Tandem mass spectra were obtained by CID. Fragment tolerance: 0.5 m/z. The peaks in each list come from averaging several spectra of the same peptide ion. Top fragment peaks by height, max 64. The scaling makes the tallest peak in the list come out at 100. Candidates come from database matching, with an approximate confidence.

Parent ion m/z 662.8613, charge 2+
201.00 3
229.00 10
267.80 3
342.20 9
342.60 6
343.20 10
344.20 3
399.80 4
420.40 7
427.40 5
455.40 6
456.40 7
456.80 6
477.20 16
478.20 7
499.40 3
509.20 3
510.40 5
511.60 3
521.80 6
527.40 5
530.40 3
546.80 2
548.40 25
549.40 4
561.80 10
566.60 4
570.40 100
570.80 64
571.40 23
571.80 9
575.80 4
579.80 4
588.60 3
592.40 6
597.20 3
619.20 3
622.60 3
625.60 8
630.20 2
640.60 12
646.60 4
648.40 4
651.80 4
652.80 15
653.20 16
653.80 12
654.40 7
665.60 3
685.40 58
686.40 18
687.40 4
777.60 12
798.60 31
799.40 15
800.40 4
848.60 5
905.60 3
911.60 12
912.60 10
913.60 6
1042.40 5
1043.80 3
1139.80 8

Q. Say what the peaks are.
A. y4 = 420.40; y5 +G = 477.20; y6 +A = 548.40; y7 +H = 685.40; y7(2+) = 343.20; y8 +I = 798.60; y9 +I = 911.60; y9(2+) = 456.40; y11 +PM = 1139.80; y11(2+) = 570.40; b5 = 527.40; b6 +I = 640.60; b7 +H = 777.60; b8 +A = 848.60; b9 +G = 905.60; y6-H2O = 530.40; y12-H2O(2+) = 625.60; b5-NH3 = 510.40; b6-H2O = 622.60; a5 = 499.40; y5 isotope = 478.20; y6 isotope = 549.40; y7 isotope = 686.40; y8 isotope = 799.40

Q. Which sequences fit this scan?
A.
  GKPMIIHAGGTSR (0.99)